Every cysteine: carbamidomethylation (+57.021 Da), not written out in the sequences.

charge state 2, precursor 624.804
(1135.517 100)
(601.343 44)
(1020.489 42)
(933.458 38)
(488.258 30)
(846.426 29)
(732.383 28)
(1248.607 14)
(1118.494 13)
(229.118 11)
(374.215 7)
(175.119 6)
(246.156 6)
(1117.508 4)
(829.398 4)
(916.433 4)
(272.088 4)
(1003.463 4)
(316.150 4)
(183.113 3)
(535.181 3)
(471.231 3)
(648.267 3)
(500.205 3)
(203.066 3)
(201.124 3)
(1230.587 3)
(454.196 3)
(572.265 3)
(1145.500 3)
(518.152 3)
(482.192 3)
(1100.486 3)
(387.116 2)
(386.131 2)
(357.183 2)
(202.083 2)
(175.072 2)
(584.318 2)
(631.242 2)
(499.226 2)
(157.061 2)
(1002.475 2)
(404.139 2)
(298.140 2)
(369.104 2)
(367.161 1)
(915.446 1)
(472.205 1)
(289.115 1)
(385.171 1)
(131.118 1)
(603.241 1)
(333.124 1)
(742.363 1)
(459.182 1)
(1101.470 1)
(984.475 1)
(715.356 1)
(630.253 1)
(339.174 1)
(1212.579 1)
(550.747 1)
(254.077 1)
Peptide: IN(+0.98)SSNMLNQAR
Reliability: 99%
Calculated monoisotopic mass: 1247.5928 Da; Explained intensity: 88%; Cleavages seen: 10 of 10; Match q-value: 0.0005; Source protein: V-type proton ATPase subunit E (LOC113499397, A0A7E5W4T6); Protein positions: 70-80; Species: Trichoplusia ni; Precursor neutral mass: 1247.593 Da
What each peak is: 157.061 [int SS-H2O]; 175.072 [int SS]; 175.119 [y1]; 201.124 [a2]; 202.083 [int SN]; 203.066 [int N(+0.98)S]; 229.118 [b2]; 246.156 [y2]; 289.115 [int SSN]; 298.140 [b3-H2O]; 316.150 [b3]; 333.124 [int SNM]; 374.215 [y3]; 385.171 [b4-H2O]; 404.139 [int N(+0.98)SSN]; 471.231 [y4-NH3]; 488.258 [y4]; 500.205 [b5-NH3]; 584.318 [y5-NH3]; 601.343 [y5]; 630.253 [b6-H2O]; 631.242 [b6-NH3]; 648.267 [b6]; 715.356 [y6-NH3]; 732.383 [y6]; 829.398 [y7-NH3]; 846.426 [y7]; 915.446 [y8-H2O]; 916.433 [y8-NH3]; 933.458 [y8]; 1002.475 [y9-H2O]; 1020.489 [y9]; 1117.508 [y10-H2O]; 1118.494 [y10-NH3]; 1135.517 [y10]; 1248.607 [prec]

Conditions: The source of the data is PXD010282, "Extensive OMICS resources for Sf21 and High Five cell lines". Species in the dataset: Spodoptera frugiperda and Trichoplusia ni. Proteolysis: trypsin. The software merged each recognised isotope cluster into one peak at charge 1.